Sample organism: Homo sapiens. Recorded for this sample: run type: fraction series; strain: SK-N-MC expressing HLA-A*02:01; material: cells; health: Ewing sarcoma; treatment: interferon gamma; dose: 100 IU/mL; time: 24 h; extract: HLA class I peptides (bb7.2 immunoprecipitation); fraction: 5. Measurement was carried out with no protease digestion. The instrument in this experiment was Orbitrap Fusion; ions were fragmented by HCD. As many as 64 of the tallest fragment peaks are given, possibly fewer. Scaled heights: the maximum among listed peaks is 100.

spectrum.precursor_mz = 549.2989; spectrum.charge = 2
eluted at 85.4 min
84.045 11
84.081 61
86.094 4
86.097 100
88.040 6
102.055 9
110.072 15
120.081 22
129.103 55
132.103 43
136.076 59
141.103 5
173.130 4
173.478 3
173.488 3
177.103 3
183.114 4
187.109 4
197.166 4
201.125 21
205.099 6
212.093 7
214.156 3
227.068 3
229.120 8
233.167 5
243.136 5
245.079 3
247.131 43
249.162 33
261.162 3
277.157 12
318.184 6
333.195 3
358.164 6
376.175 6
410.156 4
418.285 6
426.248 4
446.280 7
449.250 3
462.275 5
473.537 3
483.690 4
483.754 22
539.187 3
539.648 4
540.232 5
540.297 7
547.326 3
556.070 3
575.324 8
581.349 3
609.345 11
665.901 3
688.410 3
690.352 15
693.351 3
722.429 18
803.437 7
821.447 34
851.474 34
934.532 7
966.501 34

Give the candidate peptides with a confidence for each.
YLKGFLEDL
Confidence in the match: 98%

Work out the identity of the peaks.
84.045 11 imm(E-H2O)
84.081 61 imm(K-NH3)
86.094 4 ?
86.097 100 imm(L/I)
88.040 6 imm(D)
102.055 9 imm(E)
110.072 15 ?
120.081 22 imm(F)
129.103 55 ?
132.103 43 y(1)
136.076 59 imm(Y)
141.103 5 ?
173.130 4 ?
173.478 3 ?
173.488 3 ?
177.103 3 internal-GF-CO
183.114 4 ?
187.109 4 ?
197.166 4 ?
201.125 21 ?
205.099 6 internal-GF
212.093 7 ?
214.156 3 ?
227.068 3 internal-ED-H2O
229.120 8 y(2)-H2O
233.167 5 internal-FL-CO
243.136 5 internal-LE
245.079 3 internal-ED
247.131 43 y(2)
249.162 33 a(2)
261.162 3 internal-FL
277.157 12 b(2)
318.184 6 internal-GFL
333.195 3 internal-KGF
358.164 6 y(3)-H2O
376.175 6 y(3)
410.156 4 ?
418.285 6 ?
426.248 4 ?
446.280 7 internal-LKGF
449.250 3 ?
462.275 5 b(4)
473.537 3 ?
483.690 4 ?
483.754 22 b(8)^2
539.187 3 ?
539.648 4 ?
540.232 5 ?
540.297 7 p-H2O^2
547.326 3 ?
556.070 3 ?
575.324 8 ?
581.349 3 a(5)
609.345 11 b(5)
665.901 3 ?
688.410 3 ?
690.352 15 ?
693.351 3 y(6)
722.429 18 b(6)
803.437 7 y(7)-H2O
821.447 34 y(7)
851.474 34 b(7)
934.532 7 y(8)
966.501 34 b(8)

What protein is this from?
Nuclear pore complex protein Nup98-Nup96 (NUP98, P52948), residues 1666 to 1674.